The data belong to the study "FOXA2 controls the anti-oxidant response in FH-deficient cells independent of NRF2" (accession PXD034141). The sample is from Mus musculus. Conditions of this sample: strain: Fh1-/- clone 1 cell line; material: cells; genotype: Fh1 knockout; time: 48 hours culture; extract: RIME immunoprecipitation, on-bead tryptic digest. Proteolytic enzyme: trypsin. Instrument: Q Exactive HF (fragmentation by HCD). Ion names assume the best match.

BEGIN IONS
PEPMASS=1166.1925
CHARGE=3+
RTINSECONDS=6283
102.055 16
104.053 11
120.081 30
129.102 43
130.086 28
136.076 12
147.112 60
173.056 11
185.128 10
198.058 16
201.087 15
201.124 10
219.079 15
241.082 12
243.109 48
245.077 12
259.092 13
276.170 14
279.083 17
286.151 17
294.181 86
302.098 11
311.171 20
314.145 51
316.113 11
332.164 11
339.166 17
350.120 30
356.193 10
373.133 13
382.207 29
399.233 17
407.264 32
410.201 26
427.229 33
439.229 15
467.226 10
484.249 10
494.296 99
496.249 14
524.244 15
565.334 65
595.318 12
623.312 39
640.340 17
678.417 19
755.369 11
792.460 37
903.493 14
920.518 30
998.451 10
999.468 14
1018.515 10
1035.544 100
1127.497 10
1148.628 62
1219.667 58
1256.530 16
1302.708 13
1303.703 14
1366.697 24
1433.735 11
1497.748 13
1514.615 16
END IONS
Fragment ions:
102.055 → E immonium
104.053 → M immonium
120.081 → F immonium
129.102 → y1-H2O
130.086 → y1-NH3
147.112 → y1
173.056 → GD internal
185.128 → AL internal
201.087 → EA internal
201.124 → SL internal
219.079 → M[+15.9949]A internal
241.082 → EE-H2O internal
243.109 → b3
245.077 → DE internal
259.092 → EE internal
276.170 → y2-H2O
279.083 → MM[+15.9949] internal
286.151 → a4
294.181 → y2
302.098 → GDE internal
314.145 → b4
316.113 → DEA internal
332.164 → M[+15.9949]AL internal
350.120 → AMM[+15.9949] internal
356.193 → QNL internal
373.133 → NEE internal
399.233 → a5
407.264 → y3
410.201 → b5-NH3
427.229 → b5
467.226 → b6-NH3
484.249 → b6
494.296 → y4
524.244 → b7-NH3
565.334 → y5
623.312 → b8-NH3
640.340 → b8
678.417 → y6
755.369 → b9
792.460 → y7
903.493 → y8-NH3
920.518 → y8
998.451 → b11
1018.515 → y9-NH3
1035.544 → y9
1127.497 → b12
1148.628 → y10
1219.667 → y11
1256.530 → b13
1302.708 → y12-CH4SO
1303.703 → y12-CH4SO isotope
1366.697 → y12
1433.735 → y13-CH4SO
1497.748 → y13
1514.615 → b15
Candidate: AGNALGGVDNEEEEELGDEAMM[+15.9949]ALDQNLASLFK
Probability correct: 95%
Alternative assignments: none close
Modified residues: oxidation on M22 | Calculated mass: 3495.5658 Da | Error: -2.9 ppm | Protein's organism: Mus musculus | Order taken from the database: A1-N3, G7-V8, N10-E11, L16-A20